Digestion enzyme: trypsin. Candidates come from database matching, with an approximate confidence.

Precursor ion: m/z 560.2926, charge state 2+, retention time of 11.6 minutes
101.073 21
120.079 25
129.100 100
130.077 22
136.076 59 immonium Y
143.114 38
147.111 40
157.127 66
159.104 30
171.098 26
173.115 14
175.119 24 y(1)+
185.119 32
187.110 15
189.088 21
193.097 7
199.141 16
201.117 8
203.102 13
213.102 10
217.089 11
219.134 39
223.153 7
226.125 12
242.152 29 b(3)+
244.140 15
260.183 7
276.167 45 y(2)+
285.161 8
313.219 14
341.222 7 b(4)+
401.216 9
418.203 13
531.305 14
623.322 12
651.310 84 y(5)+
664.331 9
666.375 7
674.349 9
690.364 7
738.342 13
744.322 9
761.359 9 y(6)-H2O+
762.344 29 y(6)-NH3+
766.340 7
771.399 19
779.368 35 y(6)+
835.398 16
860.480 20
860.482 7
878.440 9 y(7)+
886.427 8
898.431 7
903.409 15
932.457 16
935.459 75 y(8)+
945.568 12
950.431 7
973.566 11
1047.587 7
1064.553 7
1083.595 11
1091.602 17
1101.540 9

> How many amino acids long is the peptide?
It has 10 residues.

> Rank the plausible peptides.
AIGVQPYDTR [0.99]

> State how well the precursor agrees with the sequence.
The error is -1.2 ppm, given a calculated m/z of 560.2933.

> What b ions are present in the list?
b3 and b4.

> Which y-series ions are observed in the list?
y1, y2, y5, y6, y7 and y8.

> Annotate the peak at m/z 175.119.
The ion y(1)+ gives the peak at m/z 175.119; it corresponds to the last residue (R), charge 1+.